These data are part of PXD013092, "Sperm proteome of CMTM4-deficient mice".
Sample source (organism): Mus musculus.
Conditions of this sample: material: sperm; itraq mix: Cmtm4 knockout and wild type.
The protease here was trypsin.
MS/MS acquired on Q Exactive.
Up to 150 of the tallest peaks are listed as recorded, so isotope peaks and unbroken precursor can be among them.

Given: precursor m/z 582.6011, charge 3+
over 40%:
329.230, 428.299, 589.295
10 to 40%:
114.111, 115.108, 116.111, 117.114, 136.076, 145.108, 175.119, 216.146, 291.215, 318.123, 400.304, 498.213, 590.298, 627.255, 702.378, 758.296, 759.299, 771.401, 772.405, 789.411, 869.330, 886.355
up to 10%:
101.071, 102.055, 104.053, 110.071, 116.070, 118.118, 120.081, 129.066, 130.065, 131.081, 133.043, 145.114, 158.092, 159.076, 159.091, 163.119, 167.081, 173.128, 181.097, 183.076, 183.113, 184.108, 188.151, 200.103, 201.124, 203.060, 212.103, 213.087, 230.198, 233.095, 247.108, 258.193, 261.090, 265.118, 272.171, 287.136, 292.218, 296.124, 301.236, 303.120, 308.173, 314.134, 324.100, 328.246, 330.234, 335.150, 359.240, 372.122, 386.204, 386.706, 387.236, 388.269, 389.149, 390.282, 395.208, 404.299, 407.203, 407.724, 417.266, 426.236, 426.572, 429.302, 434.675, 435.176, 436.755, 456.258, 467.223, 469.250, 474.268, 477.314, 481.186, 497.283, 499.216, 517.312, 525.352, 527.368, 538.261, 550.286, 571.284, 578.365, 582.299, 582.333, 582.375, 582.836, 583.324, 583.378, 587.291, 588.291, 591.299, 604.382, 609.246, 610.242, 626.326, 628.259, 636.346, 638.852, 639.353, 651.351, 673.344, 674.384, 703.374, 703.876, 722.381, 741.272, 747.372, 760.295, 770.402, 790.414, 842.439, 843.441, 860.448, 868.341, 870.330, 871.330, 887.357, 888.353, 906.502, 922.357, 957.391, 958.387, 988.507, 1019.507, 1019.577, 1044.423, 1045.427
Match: (+144.10)-LESDISAQMEYC(+57.02)R
Conf.: almost certain, 99%
Elemental formula: C69[13C]3H116N19[15N]O26S2; Calculated mass: 1744.7882 Da; Intensity explained: 63%; Backbone bonds with an ion: 12 of 12; From protein: Fibrinogen beta chain (Fgb, Q8K0E8); Position in protein: 202-214; Taxon: Mus musculus
Peak labels:
immonium Q	101.071
immonium E	102.055
immonium M	104.053
reporter ion	114.111
reporter ion	115.108
reporter ion	116.111
reporter ion	117.114
reporter ion M+1	118.118
int(SA-CO)	131.081
immonium C(cam)	133.043
immonium Y	136.076
intact tag	145.108
y1-NH3	158.092
int(SA)	159.076
int(IS-CO)	173.128
y1	175.119
int(IS-H2O)	183.113
int(AQ)	200.103
int(IS)	201.124
a1	230.198
int(ME-CO)	233.095
b1	258.193
int(ME)	261.090
int(SAQ)	287.136
y4(2+)	314.134
y2-NH3	318.123
int(YC(+57.02))	324.100
y2	335.150
a2	359.240
b2	387.236
int(QME)	389.149
y6-H2O(2+)	434.675
y6-H2O(2+) M+1	435.176
b3-H2O	456.258
b3	474.268
y3-NH3	481.186
y3	498.213
y3 M+1	499.216
b4-H2O	571.284
b4	589.295
b4 M+1	590.298
b4 M+2	591.299
y4-H2O	609.246
y4	627.255
y4 M+1	628.259
a5	674.384
b5	702.378
y5-NH3	741.272
y5	758.296
y5 M+1	759.299
b6-H2O	771.401
b6-H2O M+1	772.405
b6	789.411
b6 M+1	790.414
b7-H2O	842.439
b7-H2O M+1	843.441
b7	860.448
y6-H2O	868.341
y6-NH3	869.330
y6-NH3 M+1	870.330
y6-NH3 M+2	871.330
y6	886.355
y6 M+1	887.357
y6 M+2	888.353
y7	957.391
y7 M+1	958.387
b8	988.507
y8	1044.423
y8 M+1	1045.427